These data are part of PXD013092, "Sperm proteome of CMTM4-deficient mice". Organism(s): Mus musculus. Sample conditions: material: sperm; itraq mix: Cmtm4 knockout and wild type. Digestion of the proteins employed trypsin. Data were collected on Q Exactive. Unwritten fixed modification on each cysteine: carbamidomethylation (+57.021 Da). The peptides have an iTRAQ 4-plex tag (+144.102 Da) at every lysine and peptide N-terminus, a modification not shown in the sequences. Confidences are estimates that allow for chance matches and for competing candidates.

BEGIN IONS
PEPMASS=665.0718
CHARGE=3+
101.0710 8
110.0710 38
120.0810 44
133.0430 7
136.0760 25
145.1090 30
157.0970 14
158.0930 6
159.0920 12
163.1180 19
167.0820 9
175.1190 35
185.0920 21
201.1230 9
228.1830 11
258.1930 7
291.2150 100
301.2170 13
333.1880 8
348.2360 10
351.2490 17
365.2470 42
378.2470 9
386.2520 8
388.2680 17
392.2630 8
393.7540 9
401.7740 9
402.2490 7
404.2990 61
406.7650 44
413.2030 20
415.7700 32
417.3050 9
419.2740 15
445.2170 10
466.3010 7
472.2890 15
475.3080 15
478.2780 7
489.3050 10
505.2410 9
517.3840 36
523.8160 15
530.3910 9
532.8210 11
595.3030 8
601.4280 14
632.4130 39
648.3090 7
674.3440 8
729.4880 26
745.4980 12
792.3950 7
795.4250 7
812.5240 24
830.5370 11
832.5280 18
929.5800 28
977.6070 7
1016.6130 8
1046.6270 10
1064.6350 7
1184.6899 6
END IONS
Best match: KLAQTFSPSIDILK, almost certain, 99%
Elemental formula: C84[13C]9H157N20[15N]3O24
Bond coverage: 13 of 13
From protein: Threonine synthase-like 1 (Thnsl1, Q8BH55)
Location: 555-568
Protein's organism: Mus musculus
Residues the ladder does not order: none
Peak assignments: 101.07 [immonium Q], 120.08 [immonium F], 145.11 [tag ion], 157.10 [int. SP-CO], 167.08 [int. SP-H2O], 185.09 [int. SP], 201.12 [int. SI], 291.22 [y1], 301.22 [b3^2+], 365.25 [b4^2+], 404.30 [y2], 406.77 [b5-H2O^2+], 413.20 [int. PSID], 415.77 [b5^2+], 417.31 [b1], 489.31 [b6^2+], 517.38 [y3], 523.82 [b7-H2O^2+], 530.39 [b2], 532.82 [b7^2+], 601.43 [b3], 632.41 [y4], 729.49 [b4], 745.50 [y5], 812.52 [b5-H2O], 830.54 [b5], 832.53 [y6], 929.58 [y7], 977.61 [b6], 1016.61 [y8], 1046.63 [b7-H2O], 1064.64 [b7]